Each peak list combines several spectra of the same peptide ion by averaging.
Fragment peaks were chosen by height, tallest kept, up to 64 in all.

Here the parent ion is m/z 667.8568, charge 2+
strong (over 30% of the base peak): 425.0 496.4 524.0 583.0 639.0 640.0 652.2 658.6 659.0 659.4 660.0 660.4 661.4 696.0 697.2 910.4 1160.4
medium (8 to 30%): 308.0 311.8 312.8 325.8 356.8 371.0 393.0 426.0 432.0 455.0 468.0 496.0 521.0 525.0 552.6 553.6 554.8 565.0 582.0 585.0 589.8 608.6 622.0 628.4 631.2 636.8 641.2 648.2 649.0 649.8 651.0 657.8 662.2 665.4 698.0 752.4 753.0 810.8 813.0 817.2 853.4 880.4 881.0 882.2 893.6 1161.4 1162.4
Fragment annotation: 308.0 -> b3-18 | 311.8 -> y2 | 325.8 -> b3 | 425.0 -> y3 | 426.0 -> y3 iso1 | 455.0 -> b4 | 524.0 -> y4 | 525.0 -> y4 iso1 | 565.0 -> b5-18 | 583.0 -> b5 | 639.0 -> y5 | 640.0 -> y5 iso1 | 659.0 -> precursor-18(2+) | 696.0 -> b6 | 752.4 -> y6 | 880.4 -> y7 | 910.4 -> b8 | 1160.4 -> b10 | 1161.4 -> b10 iso1
Ranking:
1) Q(-17.03)TLEQIDVIHR: very high
Elemental formula: C58H95N17O19
Explained intensity: 41%
Cleavages seen: 8 of 10

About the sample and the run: Species: Danio rerio. Acquired with CID fragmentation. Expect fragment mass errors of up to 0.5 m/z.